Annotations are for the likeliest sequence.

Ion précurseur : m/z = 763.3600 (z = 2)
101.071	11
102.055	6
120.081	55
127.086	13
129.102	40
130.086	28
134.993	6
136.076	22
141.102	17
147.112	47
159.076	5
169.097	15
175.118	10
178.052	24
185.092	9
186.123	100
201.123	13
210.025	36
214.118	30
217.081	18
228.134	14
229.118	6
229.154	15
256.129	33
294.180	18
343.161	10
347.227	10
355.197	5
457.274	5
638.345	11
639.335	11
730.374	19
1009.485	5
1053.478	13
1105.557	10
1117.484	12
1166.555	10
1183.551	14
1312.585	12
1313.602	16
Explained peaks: 147.112 (y1) | 347.227 (y3) | 638.345 (y5) | 1183.551 (y10) | 1312.585 (y11) | 214.118 (b2) | 343.161 (b3) | 129.102 (y1-H2O) | 130.086 (y1-NH3) | 457.274 (y4-H2O) | 1166.555 (y10-NH3) | 186.123 (a2) | 101.071 (immonium Q) | 102.055 (immonium E) | 136.076 (immonium Y)
Putative peptide: NVEGQ[+0.9840]DMLYQSLK (moderate, 80%); else NVEGQDMLYQ[+0.9840]SLK (very weak, 10%)
These differ only in where the modification sits.
Observed mass: 1524.705 Da

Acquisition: The analysed material came from Homo sapiens. The sample: run type: fraction series; material: post-mortem brain tissue; clinical group: dementia; fraction: ERLIC fraction 06. Digestion was done with trypsin. Fragmentation type: HCD.